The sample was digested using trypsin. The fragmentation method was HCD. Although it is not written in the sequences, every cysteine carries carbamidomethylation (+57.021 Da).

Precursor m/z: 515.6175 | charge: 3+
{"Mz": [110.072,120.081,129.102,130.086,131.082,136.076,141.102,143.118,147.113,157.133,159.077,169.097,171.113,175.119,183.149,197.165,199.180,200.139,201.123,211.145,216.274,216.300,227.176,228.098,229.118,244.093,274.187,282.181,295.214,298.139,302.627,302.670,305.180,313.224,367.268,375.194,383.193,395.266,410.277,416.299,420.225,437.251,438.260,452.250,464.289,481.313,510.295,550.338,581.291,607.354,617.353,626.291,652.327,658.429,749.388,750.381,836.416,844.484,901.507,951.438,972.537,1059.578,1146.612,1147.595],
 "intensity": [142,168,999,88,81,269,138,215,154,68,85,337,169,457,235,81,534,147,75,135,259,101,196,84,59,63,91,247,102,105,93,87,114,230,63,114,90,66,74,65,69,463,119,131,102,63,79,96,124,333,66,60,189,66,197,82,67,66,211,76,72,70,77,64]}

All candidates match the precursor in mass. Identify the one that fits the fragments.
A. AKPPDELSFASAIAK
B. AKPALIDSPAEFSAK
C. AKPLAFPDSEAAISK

Option: B; peptide: AKPALIDSPAEFSAK. Matched b and y ions by option: 2 for A, 11 for B and 4 for C.

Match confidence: 0.99
Matched peaks: 147.113 y1; 305.180 y3; 452.250 y4; 581.291 y5; 652.327 y6; 749.388 y7; 375.194 y7++; 836.416 y8; 951.438 y9; 200.139 b2; 481.313 b5; 129.102 y1-H2O; 130.086 y1-NH3; 201.123 y2-NH3; 464.289 b5-NH3; 120.081 imm F